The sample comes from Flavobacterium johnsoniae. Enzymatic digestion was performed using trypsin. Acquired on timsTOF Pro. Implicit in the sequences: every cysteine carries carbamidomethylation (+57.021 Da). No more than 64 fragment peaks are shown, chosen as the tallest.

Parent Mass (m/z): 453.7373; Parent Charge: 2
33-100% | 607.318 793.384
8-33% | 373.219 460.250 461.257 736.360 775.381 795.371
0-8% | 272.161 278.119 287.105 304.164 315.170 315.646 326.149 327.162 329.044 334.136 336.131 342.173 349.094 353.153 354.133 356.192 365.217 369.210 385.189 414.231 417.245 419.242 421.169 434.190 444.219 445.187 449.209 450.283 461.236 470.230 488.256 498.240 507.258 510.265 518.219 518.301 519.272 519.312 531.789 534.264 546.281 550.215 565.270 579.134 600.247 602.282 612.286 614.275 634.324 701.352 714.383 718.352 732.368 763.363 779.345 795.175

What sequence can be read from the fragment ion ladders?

Precursor m/z = 453.7373, charge = 2+, neutral mass = 905.460 Da.

y fragments, read from the C-terminus, starting with one water and one proton (19.018):
y? 373.219: +354.201 = unidentified residues
y? 460.250: +87.031 = S
y? 607.318: +147.068 = F
y? 736.360: +129.042 = E
y? 793.384: +57.024 = G
From the end of the y ladder to the whole peptide (MH+): 113.08 = L/I

b series | from N-terminus | start H+ (1.007):
b? 534.264: +533.257 = unidentified residues
b? 732.368: +198.104 = perhaps P + T (order unknown)
End of the b ladder to MH+ - H2O: 156.09 = R

Sequence with mass gaps: LGEFS<gap 198.104>R. Read L as L or I.

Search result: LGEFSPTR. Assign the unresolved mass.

198.104 Da is PT, whose residues add up to 198.100.
Calculated mass 905.461 Da; observed 905.460 Da.

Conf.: 99%
Explained peaks:
mz,ion
272.161,a3
304.164,y5++
356.192,y3-NH3
373.219,y3
421.169,internal-GEFS
460.250,y4
534.264,b5
607.318,y5
718.352,y6-H2O
732.368,b7
736.360,y6
775.381,y7-H2O
793.384,y7